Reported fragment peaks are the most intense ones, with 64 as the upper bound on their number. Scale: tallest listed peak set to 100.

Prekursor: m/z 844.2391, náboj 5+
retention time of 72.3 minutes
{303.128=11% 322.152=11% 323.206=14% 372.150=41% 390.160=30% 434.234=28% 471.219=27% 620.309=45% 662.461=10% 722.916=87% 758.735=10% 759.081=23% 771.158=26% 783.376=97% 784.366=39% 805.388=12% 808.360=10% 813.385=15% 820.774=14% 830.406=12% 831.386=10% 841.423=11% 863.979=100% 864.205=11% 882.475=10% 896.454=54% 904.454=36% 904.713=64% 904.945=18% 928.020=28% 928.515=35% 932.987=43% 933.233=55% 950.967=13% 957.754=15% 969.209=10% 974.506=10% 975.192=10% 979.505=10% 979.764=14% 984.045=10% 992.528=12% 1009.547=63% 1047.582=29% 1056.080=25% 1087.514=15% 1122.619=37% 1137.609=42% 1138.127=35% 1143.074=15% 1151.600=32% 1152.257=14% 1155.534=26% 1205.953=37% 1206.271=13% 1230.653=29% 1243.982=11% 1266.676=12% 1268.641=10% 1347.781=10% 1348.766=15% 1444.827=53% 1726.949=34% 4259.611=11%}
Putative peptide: SSQSVLYSSNNKNYLAWYQQKPGQPPKLLIYWASTR at M+1 (probable)
Modifications: none
Formula: C194H291N51O55
Monoisotopic mass: 4215.1542 Da
Intensity explained: 56%
Bonds covered: 16 of 35
Source protein: Immunoglobulin kappa variable 4-1 (IGKV4-1, P06312)
Position in protein: 45-80
Protein's organism: Homo sapiens
Ion assignments: 863.98 -> y_15++ | 783.38 -> y_6 | 722.92 -> y_12++ | 1009.55 -> y_8 | 896.45 -> y_7 | 1444.83 -> y_12 | 620.31 -> y_5 | 1137.61 -> y_19++ | 372.15 -> b_4-H2O | 1122.62 -> y_9 | 928.52 -> y_16++ isotope | 1726.95 -> y_15 | 390.16 -> b_4 | 1230.65 -> y_20++ | 1047.58 -> y_18-NH3++ | 434.23 -> y_4 | 928.02 -> y_16++ | 471.22 -> b_5-H2O | 1056.08 -> y_18++ | 820.77 -> y_20+++ | 323.21 -> internal-PPK | 992.53 -> y_8-NH3 | 303.13 -> b_3 | 758.74 -> y_19+++ | 1347.78 -> y_11 | 974.51 -> y_24+++

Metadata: The sample comes from Homo sapiens. Sample conditions: material: urine; method: MStern blot, Q Exactive, 75 min gradient, DDA. Proteolytic enzyme: trypsin. These are HCD spectra.